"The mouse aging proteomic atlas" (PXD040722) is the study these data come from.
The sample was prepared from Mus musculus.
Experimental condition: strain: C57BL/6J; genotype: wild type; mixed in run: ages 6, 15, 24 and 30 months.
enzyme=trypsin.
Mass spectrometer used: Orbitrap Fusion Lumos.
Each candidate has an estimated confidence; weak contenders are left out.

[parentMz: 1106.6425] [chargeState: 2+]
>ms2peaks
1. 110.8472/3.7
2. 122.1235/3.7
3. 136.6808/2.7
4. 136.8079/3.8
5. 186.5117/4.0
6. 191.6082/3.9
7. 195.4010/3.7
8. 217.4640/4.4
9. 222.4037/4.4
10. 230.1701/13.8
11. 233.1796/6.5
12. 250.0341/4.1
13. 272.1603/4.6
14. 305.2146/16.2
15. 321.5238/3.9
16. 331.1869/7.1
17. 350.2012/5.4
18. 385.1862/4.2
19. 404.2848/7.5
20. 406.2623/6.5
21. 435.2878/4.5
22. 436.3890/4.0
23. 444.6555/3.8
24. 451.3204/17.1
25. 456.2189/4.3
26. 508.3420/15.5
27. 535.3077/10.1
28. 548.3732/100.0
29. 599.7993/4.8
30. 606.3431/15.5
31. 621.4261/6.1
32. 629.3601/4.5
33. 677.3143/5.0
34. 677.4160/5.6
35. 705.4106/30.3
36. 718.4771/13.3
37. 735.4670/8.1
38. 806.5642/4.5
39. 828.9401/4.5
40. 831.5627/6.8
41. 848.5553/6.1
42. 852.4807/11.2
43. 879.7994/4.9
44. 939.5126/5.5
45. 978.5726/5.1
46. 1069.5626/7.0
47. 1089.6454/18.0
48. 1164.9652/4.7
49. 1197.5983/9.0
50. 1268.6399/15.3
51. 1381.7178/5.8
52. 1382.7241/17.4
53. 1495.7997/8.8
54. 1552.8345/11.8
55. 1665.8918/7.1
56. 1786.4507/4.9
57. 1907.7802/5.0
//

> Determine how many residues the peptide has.
Number of residues: 15.

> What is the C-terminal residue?
K (lysine).

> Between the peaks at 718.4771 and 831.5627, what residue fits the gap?
They sit 113.0856 apart, and that matches leucine or isoleucine (L/I) (residue mass 113.0841).

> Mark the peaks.
548.3732 y2, 705.4106 b4, 451.3204 y1, 305.2146 tag ion, 606.3431 b3, 508.3420 y7++, 1268.6399 b9, 718.4771 y4, 852.4807 b5, 535.3077 b2, 1197.5983 b8, 831.5627 y5, 406.2623 b1, 1381.7178 b10, 677.4160 a4, 939.5126 b6

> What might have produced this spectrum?
[TMTpro]-TEAVFSEEALIGIPK[TMTpro]
How sure: 0.99

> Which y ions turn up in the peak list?
y1, y2, y4, y5 and y7.

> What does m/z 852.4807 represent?
For m/z 852.4807, the assignment is b5: the first 5 residues (TEAVF), charge 1+.